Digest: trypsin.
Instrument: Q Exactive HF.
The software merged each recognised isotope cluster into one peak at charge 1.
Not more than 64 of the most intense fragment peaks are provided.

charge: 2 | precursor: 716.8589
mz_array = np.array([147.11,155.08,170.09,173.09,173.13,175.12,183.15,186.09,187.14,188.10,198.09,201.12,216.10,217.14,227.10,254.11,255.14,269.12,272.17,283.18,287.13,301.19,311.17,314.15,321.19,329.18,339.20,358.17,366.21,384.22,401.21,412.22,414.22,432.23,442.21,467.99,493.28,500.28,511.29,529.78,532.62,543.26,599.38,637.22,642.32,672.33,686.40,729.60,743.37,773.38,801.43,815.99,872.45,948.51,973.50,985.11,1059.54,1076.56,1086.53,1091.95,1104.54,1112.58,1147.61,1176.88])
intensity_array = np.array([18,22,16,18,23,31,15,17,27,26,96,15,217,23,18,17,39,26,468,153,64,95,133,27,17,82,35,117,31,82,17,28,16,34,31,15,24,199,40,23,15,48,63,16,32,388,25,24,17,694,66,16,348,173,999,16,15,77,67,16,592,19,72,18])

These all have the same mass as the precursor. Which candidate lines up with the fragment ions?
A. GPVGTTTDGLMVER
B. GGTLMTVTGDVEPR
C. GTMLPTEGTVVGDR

B, which is GGTLMTVTGDVEPR. For the b and y ions, the match counts are 4 for A, 11 for B and 1 for C.

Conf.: confident
Peak identities: [(173.13, "internal TV-CO"), (175.12, "y1"), (188.10, "a3"), (198.09, "b3-H2O"), (201.12, "internal TV"), (216.10, "b3"), (227.10, "internal EP"), (255.14, "y2-NH3"), (272.17, "y2"), (301.19, "a4"), (311.17, "b4-H2O"), (329.18, "b4"), (401.21, "y3"), (442.21, "b5-H2O"), (500.28, "y4"), (543.26, "b6-H2O"), (642.32, "b7-H2O"), (672.33, "y6"), (743.37, "b8-H2O"), (773.38, "y7"), (872.45, "y8"), (973.50, "y9"), (1086.53, "y10-H2O"), (1104.54, "y10")]